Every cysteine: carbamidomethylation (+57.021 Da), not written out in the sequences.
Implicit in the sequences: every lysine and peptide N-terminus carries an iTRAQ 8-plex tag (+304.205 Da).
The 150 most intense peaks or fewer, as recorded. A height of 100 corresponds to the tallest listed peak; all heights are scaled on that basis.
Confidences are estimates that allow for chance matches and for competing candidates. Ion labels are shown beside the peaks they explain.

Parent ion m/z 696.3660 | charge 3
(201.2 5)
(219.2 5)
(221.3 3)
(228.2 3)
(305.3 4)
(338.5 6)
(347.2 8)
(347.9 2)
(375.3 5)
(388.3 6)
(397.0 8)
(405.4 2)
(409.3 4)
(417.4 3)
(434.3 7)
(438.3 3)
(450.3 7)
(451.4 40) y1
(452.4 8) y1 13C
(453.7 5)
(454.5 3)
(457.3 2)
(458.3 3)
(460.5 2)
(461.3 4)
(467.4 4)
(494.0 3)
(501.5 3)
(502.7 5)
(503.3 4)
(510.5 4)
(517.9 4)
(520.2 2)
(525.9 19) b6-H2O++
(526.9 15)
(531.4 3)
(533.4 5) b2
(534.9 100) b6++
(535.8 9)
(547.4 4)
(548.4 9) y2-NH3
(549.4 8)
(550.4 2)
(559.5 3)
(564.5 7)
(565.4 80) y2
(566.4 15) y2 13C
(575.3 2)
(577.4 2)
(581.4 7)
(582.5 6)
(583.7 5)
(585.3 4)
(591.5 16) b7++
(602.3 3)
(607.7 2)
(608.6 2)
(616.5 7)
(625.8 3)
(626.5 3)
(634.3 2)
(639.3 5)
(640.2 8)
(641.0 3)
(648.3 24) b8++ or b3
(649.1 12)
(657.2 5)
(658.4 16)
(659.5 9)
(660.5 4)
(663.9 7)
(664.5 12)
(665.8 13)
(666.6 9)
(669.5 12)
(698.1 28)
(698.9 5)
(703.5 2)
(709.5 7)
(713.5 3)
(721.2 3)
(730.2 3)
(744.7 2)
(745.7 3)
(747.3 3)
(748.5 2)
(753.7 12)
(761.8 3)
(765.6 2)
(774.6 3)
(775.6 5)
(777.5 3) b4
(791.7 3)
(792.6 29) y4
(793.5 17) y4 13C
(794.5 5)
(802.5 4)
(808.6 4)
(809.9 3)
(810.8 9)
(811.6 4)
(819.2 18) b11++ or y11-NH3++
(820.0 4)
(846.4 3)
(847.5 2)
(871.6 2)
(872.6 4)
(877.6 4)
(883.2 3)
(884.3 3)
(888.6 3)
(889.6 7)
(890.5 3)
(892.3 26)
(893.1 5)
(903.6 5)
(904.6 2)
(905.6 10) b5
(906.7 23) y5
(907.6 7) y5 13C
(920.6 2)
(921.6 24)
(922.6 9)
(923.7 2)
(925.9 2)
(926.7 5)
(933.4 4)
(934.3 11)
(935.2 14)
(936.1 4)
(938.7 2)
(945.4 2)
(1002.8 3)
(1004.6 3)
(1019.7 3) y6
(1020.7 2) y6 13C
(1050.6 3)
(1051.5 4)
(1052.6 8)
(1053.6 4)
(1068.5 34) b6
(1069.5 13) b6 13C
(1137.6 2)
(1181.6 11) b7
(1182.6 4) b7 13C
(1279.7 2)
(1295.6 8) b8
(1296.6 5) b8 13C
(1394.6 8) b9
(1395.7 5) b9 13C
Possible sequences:
1. EVDEQM[Dioxidation]LNVQNK (0.90)
Formula: C73[13C]14H147N23[15N]2O31S; Precursor error: -3.1 ppm; Matched intensity: 44%; Neutral mass: 2086.076 Da; Residues the ladder does not order: E1-V2, D3-E4

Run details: Taxonomy: Rattus rattus. The sample: material: INS-1E insulinoma cells; strain: INS-1E. Peptides were produced with trypsin as the protease. Fragmentation by CID; spectra measured on LTQ Orbitrap Velos. Expect fragment mass errors of up to 0.5 m/z.